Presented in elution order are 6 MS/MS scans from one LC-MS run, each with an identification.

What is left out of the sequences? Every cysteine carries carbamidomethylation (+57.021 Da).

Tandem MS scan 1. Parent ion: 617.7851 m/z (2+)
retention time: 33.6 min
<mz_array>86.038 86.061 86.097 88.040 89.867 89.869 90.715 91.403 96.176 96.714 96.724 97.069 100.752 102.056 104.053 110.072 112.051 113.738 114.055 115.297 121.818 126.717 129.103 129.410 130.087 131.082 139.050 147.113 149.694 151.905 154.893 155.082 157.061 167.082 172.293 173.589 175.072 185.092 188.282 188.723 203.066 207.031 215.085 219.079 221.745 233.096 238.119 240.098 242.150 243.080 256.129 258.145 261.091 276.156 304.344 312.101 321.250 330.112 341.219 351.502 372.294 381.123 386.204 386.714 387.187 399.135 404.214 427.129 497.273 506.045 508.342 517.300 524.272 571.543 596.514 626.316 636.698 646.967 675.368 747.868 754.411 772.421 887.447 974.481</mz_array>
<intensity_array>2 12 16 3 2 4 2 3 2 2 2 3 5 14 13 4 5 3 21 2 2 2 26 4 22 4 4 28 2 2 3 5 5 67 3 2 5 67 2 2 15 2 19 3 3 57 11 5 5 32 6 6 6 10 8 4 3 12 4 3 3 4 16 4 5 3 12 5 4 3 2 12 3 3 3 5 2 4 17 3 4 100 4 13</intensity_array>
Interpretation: EMSDPGTIQEK 99%
Mods: none | Matched intensity: 59% | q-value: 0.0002 | Order taken from the database: E1-M2, G6-T7
Peak assignments: 772.421 y7+, 233.096 a2+, 243.080 b2-H2O+, 147.113 y1+, 129.103 y1-H2O+, 130.087 y1-NH3+, 675.368 y6+, 386.204 y3-H2O+, 86.097 immonium L/I, 203.066 internal SD, 102.056 a1+, 104.053 immonium M, 974.481 y9+, 404.214 y3+, 517.300 y4+, 330.112 b3-H2O+, 238.119 internal PGT-H2O, 276.156 y2+, 261.091 b2+, 256.129 internal PGT, 258.145 y2-H2O+, 175.072 internal SD-CO, 242.150 internal IQ, 155.082 internal PG, 387.187 y3-NH3+, 626.316 internal PGTIQE, 754.411 y7-H2O+, 497.273 internal PGTIQ, 887.447 y8+, 386.714 y7++, 88.040 immonium D, 219.079 internal MS

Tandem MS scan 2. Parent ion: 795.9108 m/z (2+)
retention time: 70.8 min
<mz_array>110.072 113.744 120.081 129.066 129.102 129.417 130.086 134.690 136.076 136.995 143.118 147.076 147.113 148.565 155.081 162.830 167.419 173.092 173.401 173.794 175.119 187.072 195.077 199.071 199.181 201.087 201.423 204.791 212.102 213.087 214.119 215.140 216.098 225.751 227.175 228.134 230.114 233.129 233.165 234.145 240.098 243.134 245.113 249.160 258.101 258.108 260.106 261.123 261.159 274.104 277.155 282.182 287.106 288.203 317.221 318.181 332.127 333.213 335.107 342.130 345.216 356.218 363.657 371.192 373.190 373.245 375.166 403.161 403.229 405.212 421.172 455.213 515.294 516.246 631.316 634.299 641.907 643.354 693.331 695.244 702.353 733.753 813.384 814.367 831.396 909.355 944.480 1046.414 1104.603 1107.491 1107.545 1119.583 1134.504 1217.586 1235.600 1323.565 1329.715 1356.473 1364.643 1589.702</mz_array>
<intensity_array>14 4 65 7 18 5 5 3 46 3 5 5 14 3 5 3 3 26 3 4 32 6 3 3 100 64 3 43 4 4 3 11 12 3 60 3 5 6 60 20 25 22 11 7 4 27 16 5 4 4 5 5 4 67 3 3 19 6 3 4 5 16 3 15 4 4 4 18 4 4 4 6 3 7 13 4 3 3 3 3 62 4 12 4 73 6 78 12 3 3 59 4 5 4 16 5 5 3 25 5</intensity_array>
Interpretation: LLEQYLEANNDIR 99%
Mods: none | Matched intensity: 62% | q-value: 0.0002 | Order taken from the database: none
Peak assignments: 199.181 a2+, 944.480 y8+, 831.396 y7+, 288.203 y2+, 201.087 internal EA, 702.353 y6+, 227.175 b2+, 1107.545 y9+, 136.076 immonium Y, 175.119 y1+, 258.108 internal EQ, 173.092 internal EA-CO, 240.098 internal EQ-H2O, 1364.643 y11+, 243.134 internal LE, 403.161 internal EQY-H2O, 356.218 b3+, 1235.600 y10+, 371.192 internal LEQ, 631.316 y5+, 813.384 y7-H2O+, 215.140 internal LE-CO, 249.160 internal YL-CO, 230.114 internal EQ-CO, 277.155 internal YL, 814.367 y7-NH3+, 1217.586 y10-H2O+, 403.229 y3+, 405.212 internal QYL, 421.172 internal EQY

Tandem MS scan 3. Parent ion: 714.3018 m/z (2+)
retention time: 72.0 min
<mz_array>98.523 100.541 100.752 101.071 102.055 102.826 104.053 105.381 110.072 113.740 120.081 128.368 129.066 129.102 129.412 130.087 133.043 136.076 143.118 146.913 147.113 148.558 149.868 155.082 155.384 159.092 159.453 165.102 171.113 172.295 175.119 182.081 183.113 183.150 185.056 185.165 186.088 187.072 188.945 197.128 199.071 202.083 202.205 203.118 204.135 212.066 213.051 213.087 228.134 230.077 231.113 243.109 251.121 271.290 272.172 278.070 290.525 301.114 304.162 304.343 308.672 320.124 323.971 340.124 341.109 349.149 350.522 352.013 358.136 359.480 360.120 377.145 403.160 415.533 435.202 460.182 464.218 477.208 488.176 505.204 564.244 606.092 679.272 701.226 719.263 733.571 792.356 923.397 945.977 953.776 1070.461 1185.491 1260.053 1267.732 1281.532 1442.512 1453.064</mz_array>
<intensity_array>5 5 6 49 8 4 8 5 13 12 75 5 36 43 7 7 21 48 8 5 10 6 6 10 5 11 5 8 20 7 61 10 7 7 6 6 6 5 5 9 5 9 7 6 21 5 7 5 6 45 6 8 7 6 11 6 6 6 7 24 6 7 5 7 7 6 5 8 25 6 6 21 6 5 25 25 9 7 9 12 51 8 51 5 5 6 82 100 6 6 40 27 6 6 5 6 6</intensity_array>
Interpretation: GANDFMLDEMER 99%
Mods: none | Matched intensity: 56% | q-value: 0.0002 | Order taken from the database: G1-A2
Peak assignments: 923.397 y7+, 792.356 y6+, 120.081 immonium F, 175.119 y1+, 679.272 y5+, 564.244 y4+, 101.071 a2+, 230.077 internal ND, 1070.461 y8+, 129.066 b2+, 1185.491 y9+, 435.202 y3+, 358.136 b4+, 377.145 internal NDF, 505.204 b5+, 202.083 internal ND-CO, 488.176 b5-NH3+, 104.053 immonium M, 243.109 b3+, 102.055 immonium E, 477.208 a5+, 341.109 b4-NH3+, 304.162 y2+, 340.124 b4-H2O+, 301.114 internal AND, 186.088 internal AN, 1281.532 y10-H2O+

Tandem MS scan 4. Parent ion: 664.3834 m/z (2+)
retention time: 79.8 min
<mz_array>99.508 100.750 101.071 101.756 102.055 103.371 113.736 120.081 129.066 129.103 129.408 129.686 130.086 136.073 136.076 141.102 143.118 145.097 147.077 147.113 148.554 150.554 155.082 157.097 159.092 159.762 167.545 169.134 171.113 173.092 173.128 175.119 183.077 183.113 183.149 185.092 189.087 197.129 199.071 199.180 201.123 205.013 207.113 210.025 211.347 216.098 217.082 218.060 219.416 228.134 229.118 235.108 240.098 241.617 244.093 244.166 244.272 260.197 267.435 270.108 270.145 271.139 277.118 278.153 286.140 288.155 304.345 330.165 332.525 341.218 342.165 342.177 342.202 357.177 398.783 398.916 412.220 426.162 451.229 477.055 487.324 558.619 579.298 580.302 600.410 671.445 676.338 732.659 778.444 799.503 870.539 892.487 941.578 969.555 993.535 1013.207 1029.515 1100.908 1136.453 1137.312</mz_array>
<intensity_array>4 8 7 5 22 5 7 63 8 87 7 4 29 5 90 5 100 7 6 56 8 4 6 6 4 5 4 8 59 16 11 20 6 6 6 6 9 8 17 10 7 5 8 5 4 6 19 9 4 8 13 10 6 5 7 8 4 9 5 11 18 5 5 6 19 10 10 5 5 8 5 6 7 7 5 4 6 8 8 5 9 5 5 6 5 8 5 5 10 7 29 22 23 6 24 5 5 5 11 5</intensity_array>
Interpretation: GLDTAAQAINLLK 99%
Mods: none | Matched intensity: 38% | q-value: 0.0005 | Order taken from the database: G1-L2, N10-L11
Peak assignments: 143.118 a2+, 129.103 y1-H2O+, 171.113 b2+, 147.113 y1+, 130.086 y1-NH3+, 870.539 y8+, 941.578 y9+, 286.140 b3+, 260.197 y2+, 487.324 y4+, 671.445 y6+, 341.218 internal INL, 101.071 immonium Q, 799.503 y7+, 342.177 internal AAQA, 600.410 y5+, 271.139 internal AAQ, 330.165 internal LDT

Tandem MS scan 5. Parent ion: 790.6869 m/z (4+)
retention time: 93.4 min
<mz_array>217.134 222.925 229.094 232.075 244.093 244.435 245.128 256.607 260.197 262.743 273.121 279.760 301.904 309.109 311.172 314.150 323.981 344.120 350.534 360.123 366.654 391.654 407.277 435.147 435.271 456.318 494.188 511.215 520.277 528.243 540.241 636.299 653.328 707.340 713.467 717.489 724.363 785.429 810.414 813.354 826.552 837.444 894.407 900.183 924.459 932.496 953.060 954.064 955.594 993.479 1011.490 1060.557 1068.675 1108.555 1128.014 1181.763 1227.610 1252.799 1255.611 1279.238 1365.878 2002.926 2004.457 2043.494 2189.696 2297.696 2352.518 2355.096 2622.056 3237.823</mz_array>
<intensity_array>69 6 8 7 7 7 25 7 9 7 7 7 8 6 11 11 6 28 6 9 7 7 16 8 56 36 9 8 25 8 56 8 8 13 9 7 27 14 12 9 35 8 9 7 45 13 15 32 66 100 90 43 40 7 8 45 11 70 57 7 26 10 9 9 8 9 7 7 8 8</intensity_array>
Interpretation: VVVHPDYNSPFPVNNDIALIELTRPVIK 99%
Mods: none | Matched intensity: 67% | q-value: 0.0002 | Order taken from the database: V1-H4, P5-Y7, P10-F11, P12-D16, T23-R24, P25-V26, I27-K28
Peak assignments: 993.479 b9-H2O+, 1011.490 b9+, 1252.799 y11+, 217.134 internal PF-CO, 955.594 y8+, 1255.611 b11+, 540.241 internal PVNND, 435.271 b4+, 924.459 b8+, 1181.763 y10+, 1068.675 y9+, 456.318 y4+, 826.552 y7+, 344.120 internal NND, 1365.878 y12+, 245.128 internal PF, 407.277 a4+, 953.060 y17++, 810.414 b7+, 1227.610 a11+, 311.172 internal PVN, 260.197 y2+, 713.467 y6+, 229.094 internal NN, 653.328 internal PVNNDI

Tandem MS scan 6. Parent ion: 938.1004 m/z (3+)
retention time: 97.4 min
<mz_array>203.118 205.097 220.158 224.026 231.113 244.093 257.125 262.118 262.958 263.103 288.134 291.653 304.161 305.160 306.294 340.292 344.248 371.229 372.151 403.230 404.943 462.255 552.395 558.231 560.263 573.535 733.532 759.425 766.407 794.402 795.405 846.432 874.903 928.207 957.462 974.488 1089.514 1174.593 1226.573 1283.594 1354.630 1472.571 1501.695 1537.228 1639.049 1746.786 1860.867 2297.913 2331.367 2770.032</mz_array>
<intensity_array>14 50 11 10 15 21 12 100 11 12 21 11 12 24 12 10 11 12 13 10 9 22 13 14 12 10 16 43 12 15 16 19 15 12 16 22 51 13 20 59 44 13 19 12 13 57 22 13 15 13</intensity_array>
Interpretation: GFGAGADFVMLGGMFAGHDQSGGELVER 90%
Mods: none | Matched intensity: 53% | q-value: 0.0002 | Order taken from the database: G1-F2, A4-L11, G12-M14, S21-L25, E27-R28
Peak assignments: 262.118 b3+, 1283.594 y12+, 1746.786 y17+, 1089.514 y10+, 205.097 b2+, 1354.630 y13+, 974.488 y9+, 244.093 internal DQ, 1226.573 y11+, 846.432 y8+, 1501.695 y14+, 957.462 y9-NH3+, 558.231 b7-H2O+, 257.125 internal GAGA, 263.103 internal DF, 304.161 y2+, 403.230 y3+

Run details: Protease used: trypsin. Spectrometer: Q Exactive.